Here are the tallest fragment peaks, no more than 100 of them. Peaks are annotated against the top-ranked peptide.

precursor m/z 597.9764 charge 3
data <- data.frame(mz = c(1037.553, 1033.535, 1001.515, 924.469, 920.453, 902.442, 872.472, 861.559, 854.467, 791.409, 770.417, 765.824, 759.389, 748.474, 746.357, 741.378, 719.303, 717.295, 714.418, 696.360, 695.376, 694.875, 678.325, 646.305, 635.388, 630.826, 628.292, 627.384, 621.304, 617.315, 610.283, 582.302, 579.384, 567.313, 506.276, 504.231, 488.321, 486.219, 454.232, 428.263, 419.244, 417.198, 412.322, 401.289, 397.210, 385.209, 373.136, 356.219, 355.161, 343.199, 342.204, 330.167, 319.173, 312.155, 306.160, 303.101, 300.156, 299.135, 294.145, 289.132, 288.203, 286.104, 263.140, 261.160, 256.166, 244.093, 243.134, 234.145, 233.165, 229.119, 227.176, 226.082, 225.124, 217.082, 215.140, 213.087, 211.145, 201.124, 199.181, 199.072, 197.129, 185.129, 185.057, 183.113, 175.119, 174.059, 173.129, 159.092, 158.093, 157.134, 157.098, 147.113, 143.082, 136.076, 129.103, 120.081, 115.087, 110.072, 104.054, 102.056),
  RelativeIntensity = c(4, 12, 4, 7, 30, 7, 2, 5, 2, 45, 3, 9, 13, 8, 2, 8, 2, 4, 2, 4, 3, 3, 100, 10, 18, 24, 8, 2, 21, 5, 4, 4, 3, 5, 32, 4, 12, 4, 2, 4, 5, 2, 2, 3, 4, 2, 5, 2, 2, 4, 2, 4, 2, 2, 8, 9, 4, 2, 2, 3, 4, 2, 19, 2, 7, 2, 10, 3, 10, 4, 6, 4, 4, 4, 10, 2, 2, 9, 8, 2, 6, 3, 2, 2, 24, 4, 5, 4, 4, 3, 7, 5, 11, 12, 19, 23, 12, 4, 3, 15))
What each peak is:
* 175.119 = y1 +R
* 306.160 = y2 +M
* 419.244 = y3 +L
* 506.276 = y4 +S
* 621.304 = y5 +D
* 678.325 = y6 +G
* 791.409 = y7 +L
* 920.453 = y8 +E
* 1033.535 = y9 +L
* 143.082 = b2 +AA
* 256.166 = b3 +L
* 343.199 = b4 +S
* 646.305 = b7 +SSE
* 759.389 = b8 +L
* 872.472 = b9 +L
* 1001.515 = b10 +E
* 158.093 = y1-17
* 289.132 = y2-17
* 902.442 = y8-18
* 628.292 = b7-18
* 741.378 = b8-18
* 854.467 = b9-18
* 115.087 = a2
* 157.134 = int. AL-28
* 173.129 = int. LS-28
* 183.113 = int. LS-18
* 185.129 = int. AL
* 199.072 = int. SE-18
* 199.181 = int. LL-28
* 201.124 = int. LS
* 215.140 = int. EL-28
* 217.082 = int. SE
* 225.124 = int. EL-18
* 227.176 = int. LL
* 243.134 = int. EL
* 300.156 = int. ELG
* 312.155 = int. SEL-18
* 330.167 = int. SEL
* 356.219 = int. ELL
* 417.198 = int. SSEL
* 102.056 = imm E
* 104.054 = imm M
Rank 1: AALSSSELLELGDSLMR (high)
Mods: none; Calculated mass: 1790.9084 Da; Precursor mass error: -0.6 ppm; Matched intensity: 59%; Organism: Homo sapiens; Order not shown by the fragments: S5-E7

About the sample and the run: Species sampled: Homo sapiens. Conditions of this sample: material: kidney tissue; method: LC-MS/MS, Q Exactive HF. Peptides were generated by digestion with trypsin. MS2 fragmentation method: HCD.